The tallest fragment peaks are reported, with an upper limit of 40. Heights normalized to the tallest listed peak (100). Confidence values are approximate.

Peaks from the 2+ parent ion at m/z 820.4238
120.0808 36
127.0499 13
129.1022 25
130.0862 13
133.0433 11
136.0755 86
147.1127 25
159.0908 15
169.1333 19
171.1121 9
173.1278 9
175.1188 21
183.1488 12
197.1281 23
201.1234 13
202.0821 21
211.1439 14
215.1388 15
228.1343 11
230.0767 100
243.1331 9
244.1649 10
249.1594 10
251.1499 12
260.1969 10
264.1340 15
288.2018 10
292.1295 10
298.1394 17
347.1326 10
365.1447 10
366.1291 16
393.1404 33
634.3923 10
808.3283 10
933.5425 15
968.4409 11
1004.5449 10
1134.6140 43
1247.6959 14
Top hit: [Carbamidomethyl]-DGYISNGELFQVLK, 70%
Precursor neutral mass: 1638.833 Da
Assignments: 147.1127 y1, 260.1969 y2, 634.3923 y5, 933.5425 y8, 1134.6140 y10, 1247.6959 y11, 230.0767 b2, 393.1404 b3, 129.1022 y1-H2O, 130.0862 y1-NH3, 202.0821 a2, 365.1447 a3, 173.1278 internal IS-CO, 201.1234 internal IS, 215.1388 internal EL-CO, 228.1343 internal QV, 243.1331 internal EL, 120.0808 Imm-F, 136.0755 Imm-Y

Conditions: The sample derives from Mus musculus. Recorded for this sample: genotype: wild type. Digestion protease: trypsin. Acquired on Q Exactive Plus with HCD.